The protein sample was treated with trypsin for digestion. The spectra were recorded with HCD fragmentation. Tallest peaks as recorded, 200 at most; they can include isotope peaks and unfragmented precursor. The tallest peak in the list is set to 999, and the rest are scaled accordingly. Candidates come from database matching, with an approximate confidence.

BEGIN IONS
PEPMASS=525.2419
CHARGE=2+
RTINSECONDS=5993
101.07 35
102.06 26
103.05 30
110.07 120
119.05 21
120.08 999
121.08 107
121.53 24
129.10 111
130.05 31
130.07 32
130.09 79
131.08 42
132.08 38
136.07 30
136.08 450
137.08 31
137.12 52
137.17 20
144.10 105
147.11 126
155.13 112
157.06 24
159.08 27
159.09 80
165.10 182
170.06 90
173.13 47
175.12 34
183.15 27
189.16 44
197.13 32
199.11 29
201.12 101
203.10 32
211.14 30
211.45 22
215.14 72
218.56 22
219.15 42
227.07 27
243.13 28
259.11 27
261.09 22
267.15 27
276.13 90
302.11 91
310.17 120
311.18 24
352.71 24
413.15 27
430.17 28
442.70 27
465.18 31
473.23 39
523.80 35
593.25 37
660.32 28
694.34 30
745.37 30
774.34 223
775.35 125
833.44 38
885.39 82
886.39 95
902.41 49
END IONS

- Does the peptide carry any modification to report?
  No modification to report.

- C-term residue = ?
  Residue: lysine (K).

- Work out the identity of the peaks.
  147.11	y1 +K
310.17	y2 +Y
473.23	y3 +Y
774.34	y5 +DW
902.41	y6 +Q
276.13	b2 +FQ
129.10	y1-H2O
130.09	y1-NH3
885.39	y6-NH3
442.70	y6-H2O^2
259.11	b2-NH3
302.11	int(DW)
430.17	int(QDW)
465.18	int(DWY)
101.07	immonium Q
120.08	immonium F
136.08	immonium Y
159.09	immonium W
121.08	immonium F isotope
137.08	immonium Y isotope
311.18	y2 isotope
775.35	y5 isotope

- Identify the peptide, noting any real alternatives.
  FQDWYYK (95%)

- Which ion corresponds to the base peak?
  Identity of m/z 120.08: immonium F - the immonium ion of phenylalanine.

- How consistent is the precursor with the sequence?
  Error +3.6 ppm vs. calculated m/z 525.2400.

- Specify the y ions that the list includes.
  y1, y2, y3, y5 and y6.